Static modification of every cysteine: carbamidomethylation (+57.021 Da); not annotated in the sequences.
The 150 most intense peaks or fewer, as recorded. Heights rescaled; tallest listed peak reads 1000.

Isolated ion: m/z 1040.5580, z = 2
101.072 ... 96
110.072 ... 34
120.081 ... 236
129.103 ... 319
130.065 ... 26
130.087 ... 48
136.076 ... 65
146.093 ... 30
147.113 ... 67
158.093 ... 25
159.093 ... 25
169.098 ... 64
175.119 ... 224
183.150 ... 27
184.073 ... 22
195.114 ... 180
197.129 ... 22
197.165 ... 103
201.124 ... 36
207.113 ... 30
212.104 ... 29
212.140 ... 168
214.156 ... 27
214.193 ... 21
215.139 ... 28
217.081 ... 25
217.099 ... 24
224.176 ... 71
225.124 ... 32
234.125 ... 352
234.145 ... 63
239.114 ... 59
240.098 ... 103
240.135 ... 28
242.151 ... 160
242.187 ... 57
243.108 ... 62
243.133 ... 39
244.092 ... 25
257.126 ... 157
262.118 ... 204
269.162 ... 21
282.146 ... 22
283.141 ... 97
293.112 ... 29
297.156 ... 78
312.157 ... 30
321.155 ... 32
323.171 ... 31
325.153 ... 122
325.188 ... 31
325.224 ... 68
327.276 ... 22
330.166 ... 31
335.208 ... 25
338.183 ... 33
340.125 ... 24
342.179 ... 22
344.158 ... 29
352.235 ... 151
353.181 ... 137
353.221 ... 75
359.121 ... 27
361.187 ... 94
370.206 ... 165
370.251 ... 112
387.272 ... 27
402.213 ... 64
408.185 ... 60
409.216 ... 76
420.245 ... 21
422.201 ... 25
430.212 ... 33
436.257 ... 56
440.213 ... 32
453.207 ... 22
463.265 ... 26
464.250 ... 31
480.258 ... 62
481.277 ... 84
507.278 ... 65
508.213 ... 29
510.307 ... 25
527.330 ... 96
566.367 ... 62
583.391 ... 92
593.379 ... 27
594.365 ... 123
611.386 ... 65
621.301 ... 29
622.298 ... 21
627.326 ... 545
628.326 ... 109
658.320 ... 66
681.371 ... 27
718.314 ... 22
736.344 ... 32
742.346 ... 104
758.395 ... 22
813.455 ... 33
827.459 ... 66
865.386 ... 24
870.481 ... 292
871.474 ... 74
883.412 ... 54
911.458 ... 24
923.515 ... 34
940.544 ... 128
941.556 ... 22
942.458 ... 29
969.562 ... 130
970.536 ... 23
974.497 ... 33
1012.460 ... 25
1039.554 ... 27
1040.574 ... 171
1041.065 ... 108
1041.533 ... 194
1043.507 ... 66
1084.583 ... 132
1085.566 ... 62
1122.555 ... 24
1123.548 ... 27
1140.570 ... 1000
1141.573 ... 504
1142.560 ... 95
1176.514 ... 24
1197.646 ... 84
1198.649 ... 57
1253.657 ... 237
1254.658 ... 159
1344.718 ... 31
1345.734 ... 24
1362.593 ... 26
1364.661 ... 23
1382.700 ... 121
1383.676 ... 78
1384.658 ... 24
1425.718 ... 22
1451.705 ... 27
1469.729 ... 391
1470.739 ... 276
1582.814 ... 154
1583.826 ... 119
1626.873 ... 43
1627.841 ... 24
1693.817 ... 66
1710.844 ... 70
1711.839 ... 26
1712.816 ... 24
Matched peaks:
175.119  y1 +R
338.183  y2 +Y
409.216  y3 +A
480.258  y4 +A
627.326  y5 +F
742.346  y6 +D
942.458  y8 +TV
1043.507  y9 +T
1140.570  y10 +P
1253.657  y11 +L
1382.700  y12 +E
1469.729  y13 +S
1582.814  y14 +L
242.187  b2 +KL
370.251  b3 +Q
611.386  b5 +QL
827.459  b7 +SE
940.544  b8 +L
158.093  y1-NH3
321.155  y2-NH3
1122.555  y10-H2O
1123.548  y10-NH3
1451.705  y13-H2O
911.458  y16-NH3²⁺
224.176  b2-H2O
352.235  b3-H2O
353.221  b3-NH3
481.277  b4-NH3
593.379  b5-H2O
594.365  b5-NH3
923.515  b8-NH3
510.307  b9-H2O²⁺
214.193  a2
583.391  a5
201.124  int. LS
214.156  int. LQ-CO
215.139  int. EL-CO
217.081  int. SE
225.124  int. EL-H2O
242.151  int. LQ
243.133  int. EL
257.126  int. QQ
312.157  int. LSE-H2O
330.166  int. LSE
370.206  int. LQQ
101.072  imm(Q)
120.081  imm(F)
136.076  imm(Y)
628.326  y5+i
1141.573  y10+i
1254.658  y11+i
1470.739  y13+i
1583.826  y14+i
Shortlist:
1) KLQQLSELPTTVDFAAYR (near certain, 99%)
PTMs: none; Chemical formula: C94H150N24O29; Calculated monoisotopic mass: 2079.1001 Da; Mass error: +0.7 ppm; Intensity explained: 52%; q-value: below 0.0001; Source protein: ATP synthase subunit d, mitochondrial (atp7, Q7SI16); Protein positions: 42-59; Species: Neurospora crassa; Precursor neutral mass: 2079.101 Da; Order not shown by the fragments: K1-L2, T11-V12

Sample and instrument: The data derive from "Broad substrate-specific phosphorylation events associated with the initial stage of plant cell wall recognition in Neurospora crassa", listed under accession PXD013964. The material is from Neurospora crassa. Sample details: strain: FGSC 2489; genotype: wild type; medium: Vogel's salts, pre-grown on 2% sucrose; treatment: cellobiose; dose: 0.5%; time: 2 minute. Digestion of the proteins employed trypsin. Measured on Q Exactive.